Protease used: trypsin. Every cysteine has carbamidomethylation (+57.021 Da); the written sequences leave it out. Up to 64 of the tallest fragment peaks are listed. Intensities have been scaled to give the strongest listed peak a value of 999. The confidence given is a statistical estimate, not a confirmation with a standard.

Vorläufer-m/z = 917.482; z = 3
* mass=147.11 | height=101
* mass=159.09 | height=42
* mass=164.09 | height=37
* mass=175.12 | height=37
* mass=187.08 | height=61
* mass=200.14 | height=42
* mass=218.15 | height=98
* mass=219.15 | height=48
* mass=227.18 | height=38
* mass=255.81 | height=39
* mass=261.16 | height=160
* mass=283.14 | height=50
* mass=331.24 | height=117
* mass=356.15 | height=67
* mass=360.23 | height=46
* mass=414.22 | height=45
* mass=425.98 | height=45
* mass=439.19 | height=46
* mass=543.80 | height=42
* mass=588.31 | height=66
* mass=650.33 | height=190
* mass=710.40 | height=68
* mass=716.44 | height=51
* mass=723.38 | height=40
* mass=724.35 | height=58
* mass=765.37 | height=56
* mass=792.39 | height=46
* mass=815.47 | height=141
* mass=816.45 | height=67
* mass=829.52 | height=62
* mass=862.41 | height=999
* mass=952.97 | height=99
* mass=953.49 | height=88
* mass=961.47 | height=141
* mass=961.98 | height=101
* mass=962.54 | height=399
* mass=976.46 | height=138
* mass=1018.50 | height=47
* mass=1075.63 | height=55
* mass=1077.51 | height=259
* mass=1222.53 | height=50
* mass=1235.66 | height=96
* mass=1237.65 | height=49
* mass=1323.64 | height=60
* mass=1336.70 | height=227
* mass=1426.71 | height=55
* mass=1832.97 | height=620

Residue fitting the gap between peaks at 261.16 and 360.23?
Gap: 99.07 | Match: valine (V) | Residue mass: 99.07

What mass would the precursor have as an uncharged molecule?
The calculation (m/z − 1.00728) × 3 returns 2749.424 Da.

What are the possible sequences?
LFVATALLPEETETCLFNQEILAK (prob. 99%)

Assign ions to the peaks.
mz,ion
147.11,y1
200.14,y2-H2O
218.15,y2
261.16,b2
331.24,y3
356.15,internal PEE
360.23,b3
716.44,b7
815.47,y7
829.52,b8
952.97,y16-NH3²⁺
961.47,y16²⁺
962.54,y8
1075.63,y9
1235.66,y10
1336.70,y11
Looks chimeric with: YFKPGMPFDLMVFVTNPDGSPAYR [z=3] - y1 175.12, y6 650.33, b6 724.35, y8 862.41, y9 976.46, y12 1323.64